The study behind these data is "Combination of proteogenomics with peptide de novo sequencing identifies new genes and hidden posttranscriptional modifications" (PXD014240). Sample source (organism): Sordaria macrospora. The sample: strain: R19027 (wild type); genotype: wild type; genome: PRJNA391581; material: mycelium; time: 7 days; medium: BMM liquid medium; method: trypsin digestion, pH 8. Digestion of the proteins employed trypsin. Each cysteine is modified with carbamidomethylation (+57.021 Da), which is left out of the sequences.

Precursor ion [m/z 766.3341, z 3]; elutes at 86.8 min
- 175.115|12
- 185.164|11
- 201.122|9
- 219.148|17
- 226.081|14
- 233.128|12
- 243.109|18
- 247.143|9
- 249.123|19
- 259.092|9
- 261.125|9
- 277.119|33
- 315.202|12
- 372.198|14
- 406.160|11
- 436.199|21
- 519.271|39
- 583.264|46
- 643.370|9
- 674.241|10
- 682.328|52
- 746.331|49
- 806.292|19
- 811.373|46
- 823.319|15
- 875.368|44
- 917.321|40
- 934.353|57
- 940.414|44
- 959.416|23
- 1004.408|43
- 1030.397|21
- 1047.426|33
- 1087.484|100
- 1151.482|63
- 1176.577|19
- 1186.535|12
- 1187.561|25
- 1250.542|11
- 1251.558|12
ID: NQGFEDDQIVFEEYFNM[+15.9949]R (confidence 99%)
PTMs: oxidation on M17; Molecular formula: C101H141N25O35S; Precursor mass error: +2.7 ppm; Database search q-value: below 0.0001; Protein match: 5-oxoprolinase (SMACR_03136, A0A8S8ZXX1); Residues: 592-609; Organism: Sordaria macrospora; Measured neutral mass: 2295.980 Da; Residues the ladder does not order: N1-Q2, G3-D7, N16-R18
Labelled peaks:
int VF-CO 219.148
b2-NH3 226.081
b2 243.109
int VF 247.143
int FE-CO 249.123
int EE 259.092
int FE 277.119
y3-CH4SO 372.198
int FEE 406.160
y3 436.199
y4 583.264
b6-NH3 674.241
y10²⁺ 682.328
y5 746.331
b7 806.292
y6-CH4SO 811.373
y6 875.368
b8-NH3 917.321
b8 934.353
y7-CH4SO 940.414
y7 1004.408
b9-NH3 1030.397
b9 1047.426
y8-CH4SO 1087.484
y8 1151.482
y9 1250.542